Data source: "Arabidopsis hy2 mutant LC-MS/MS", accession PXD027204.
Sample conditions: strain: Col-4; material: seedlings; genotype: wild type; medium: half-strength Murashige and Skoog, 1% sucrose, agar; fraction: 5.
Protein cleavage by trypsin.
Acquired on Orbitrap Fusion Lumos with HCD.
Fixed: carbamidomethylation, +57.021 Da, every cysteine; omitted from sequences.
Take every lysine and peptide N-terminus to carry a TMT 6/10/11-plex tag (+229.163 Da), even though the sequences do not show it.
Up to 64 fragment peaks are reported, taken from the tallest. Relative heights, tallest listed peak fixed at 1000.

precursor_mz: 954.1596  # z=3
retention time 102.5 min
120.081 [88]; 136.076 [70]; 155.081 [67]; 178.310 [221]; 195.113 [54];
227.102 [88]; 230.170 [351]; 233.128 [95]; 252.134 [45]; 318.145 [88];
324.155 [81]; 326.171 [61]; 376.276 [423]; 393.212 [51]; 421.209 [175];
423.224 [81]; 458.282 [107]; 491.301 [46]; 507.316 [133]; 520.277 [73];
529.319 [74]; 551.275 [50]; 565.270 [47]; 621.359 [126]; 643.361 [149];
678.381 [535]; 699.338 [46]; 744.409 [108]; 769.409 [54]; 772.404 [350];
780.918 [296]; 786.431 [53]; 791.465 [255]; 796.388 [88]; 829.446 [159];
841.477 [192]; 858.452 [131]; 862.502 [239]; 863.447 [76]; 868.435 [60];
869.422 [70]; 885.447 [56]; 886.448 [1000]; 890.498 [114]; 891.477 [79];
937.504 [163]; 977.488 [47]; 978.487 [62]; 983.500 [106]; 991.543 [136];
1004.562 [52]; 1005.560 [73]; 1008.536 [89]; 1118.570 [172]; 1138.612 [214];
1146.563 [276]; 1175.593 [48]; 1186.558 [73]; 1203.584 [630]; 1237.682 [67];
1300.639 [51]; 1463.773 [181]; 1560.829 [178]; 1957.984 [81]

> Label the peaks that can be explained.
376.276 is y1 +K; 507.316 is y2 +M; 621.359 is y3 +N; 678.381 is y4 +G; 791.465 is y5 +L; 862.502 is y6 +A; 991.543 is y7 +E; 1138.612 is y8 +F; 1237.682 is y9 +V; 1463.773 is y11 +PE; 1560.829 is y12 +P; 780.918 is y12++; 829.446 is y13++ +P; 458.282 is b2 +LD; 529.319 is b3 +A; 643.361 is b4 +N; 772.404 is b5 +E; 886.448 is b6 +N; 983.500 is b7 +P; 1146.563 is b8 +Y; 1203.584 is b9 +G; 1300.639 is b10 +P; 1957.984 is y16-NH3; 868.435 is b6-H2O; 869.422 is b6-NH3; 1186.558 is b9-NH3; 744.409 is a5; 858.452 is a6; 1118.570 is a8; 1175.593 is a9; 155.081 is internal GP; 195.113 is internal PP; 227.102 is internal PE; 252.134 is internal GPP; 318.145 is internal PYG; 324.155 is internal PPE; 326.171 is internal PEV; 421.209 is internal PPPE; 423.224 is internal PPEV; 520.277 is internal PPPEV; 699.338 is internal PPEVFE; 120.081 is immonium F; 136.076 is immonium Y; 230.170 is whole tag

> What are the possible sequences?
1) LDANENPYGPPPEVFEALGNMK (high)
Apparently also in the isolation window: QYNLDNM[Oxidation]MDGFYIAPAFMDK [z=3] - 491.301 is y2; 769.409 is y4; 863.447 is b5; 937.504 is y6; 977.488 is b6; 1008.536 is y7